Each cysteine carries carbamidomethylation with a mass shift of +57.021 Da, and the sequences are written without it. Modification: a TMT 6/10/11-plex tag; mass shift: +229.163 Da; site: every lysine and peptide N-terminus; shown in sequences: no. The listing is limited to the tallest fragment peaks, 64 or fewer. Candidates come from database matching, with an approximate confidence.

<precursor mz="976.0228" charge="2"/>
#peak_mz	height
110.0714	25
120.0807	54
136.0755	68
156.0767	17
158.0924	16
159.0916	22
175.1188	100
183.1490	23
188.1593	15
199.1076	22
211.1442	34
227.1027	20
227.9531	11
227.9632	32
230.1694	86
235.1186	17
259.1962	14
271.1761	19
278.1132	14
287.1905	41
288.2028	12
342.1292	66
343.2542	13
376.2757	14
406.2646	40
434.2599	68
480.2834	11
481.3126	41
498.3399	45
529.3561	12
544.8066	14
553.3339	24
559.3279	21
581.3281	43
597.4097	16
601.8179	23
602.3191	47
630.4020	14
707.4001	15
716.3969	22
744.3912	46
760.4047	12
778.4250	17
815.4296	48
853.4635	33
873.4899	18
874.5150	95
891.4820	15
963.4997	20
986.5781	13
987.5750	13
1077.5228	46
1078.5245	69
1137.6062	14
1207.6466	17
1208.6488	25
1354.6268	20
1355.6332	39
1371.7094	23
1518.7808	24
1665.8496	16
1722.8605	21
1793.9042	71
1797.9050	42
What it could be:
- GFFYAFDYNVPLLR: 0.99
Theoretical neutral mass: 1950.0243 Da | Mass error: +3.5 ppm | Cleavages seen: 10 of 13 | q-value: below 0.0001 | From protein: Cuticular protein 67B (Cpr67B, Q9VSY0) | Position in protein: 228-241 | Organism: Drosophila melanogaster | Measured neutral mass: 1950.031 Da | Order not fixed by the main ion series: F6-D7, Y8-N9, P11-L12
Fragment annotation: 120.0807 is imm. F, 136.0755 is imm. Y, 158.0924 is y1-NH3, 175.1188 is y1, 183.1490 is internal-PL-CO, 211.1442 is internal-PL, 230.1694 is intact tag, 259.1962 is a1, 271.1761 is y2-NH3, 278.1132 is internal-YN, 287.1905 is b1, 288.2028 is y2, 406.2646 is a2, 434.2599 is b2, 481.3126 is y4-NH3, 498.3399 is y4, 553.3339 is a3, 581.3281 is b3, 597.4097 is y5, 716.3969 is a4, 744.3912 is b4, 815.4296 is b5, 874.5150 is y7, 1077.5228 is b7, 1207.6466 is y10, 1208.6488 is y10 iso1, 1354.6268 is b9

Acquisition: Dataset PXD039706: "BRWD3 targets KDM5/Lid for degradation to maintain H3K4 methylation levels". Sample: Drosophila melanogaster. Recorded for this sample: material: embryos; time: 18-24 h after egg laying; extract: anti-HA immunoprecipitation; mixed conditions: BRWD3-HA IP and Oregon-R control IP, 3 replicates each. The enzyme used for digestion was trypsin. Setup: Orbitrap Fusion, HCD.